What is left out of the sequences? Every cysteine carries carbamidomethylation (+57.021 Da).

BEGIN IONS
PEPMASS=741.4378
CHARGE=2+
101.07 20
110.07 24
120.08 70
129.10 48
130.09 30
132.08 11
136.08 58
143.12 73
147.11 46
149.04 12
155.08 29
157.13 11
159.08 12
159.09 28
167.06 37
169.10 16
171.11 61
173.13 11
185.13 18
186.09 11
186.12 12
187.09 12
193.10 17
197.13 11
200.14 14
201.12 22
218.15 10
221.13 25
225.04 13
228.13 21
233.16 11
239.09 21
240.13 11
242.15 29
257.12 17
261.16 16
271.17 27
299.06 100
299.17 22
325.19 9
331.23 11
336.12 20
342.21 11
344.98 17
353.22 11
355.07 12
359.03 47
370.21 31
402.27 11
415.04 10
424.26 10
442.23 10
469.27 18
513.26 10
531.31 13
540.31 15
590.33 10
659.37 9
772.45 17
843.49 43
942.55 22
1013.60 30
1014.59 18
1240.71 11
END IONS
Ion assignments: 147.11 -> y1 +K, 218.15 -> y2 +A, 331.23 -> y3 +L, 402.27 -> y4 +A, 531.31 -> y5 +E, 659.37 -> y6 +Q, 772.45 -> y7 +L, 843.49 -> y8 +A, 942.55 -> y9 +V, 1013.60 -> y10 +A, 1240.71 -> y13 +GGL, 171.11 -> b2 +AV, 242.15 -> b3 +A, 299.17 -> b4 +G, 469.27 -> b6 +GL, 540.31 -> b7 +A, 129.10 -> y1-H2O, 130.09 -> y1-NH3, 200.14 -> y2-H2O, 201.12 -> y2-NH3, 143.12 -> a2, 271.17 -> a4, 186.09 -> int. AGG, 228.13 -> int. VAG, 442.23 -> int. ALQE, 101.07 -> immonium Q
Peptide matches: {"AVAGGLAVALQEALAK": 0.99}
PTMs: none
Precursor mass error: -0.2 ppm
Share of listed intensity explained: 44%
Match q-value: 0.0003
Order not fixed by the main ion series: A1-V2, G5-L6

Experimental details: Protein digestion was performed with trypsin. Instrument of acquisition: Q Exactive. These are deconvoluted peaks, so an ion of higher charge, the precursor included, can appear at its 1+ m/z.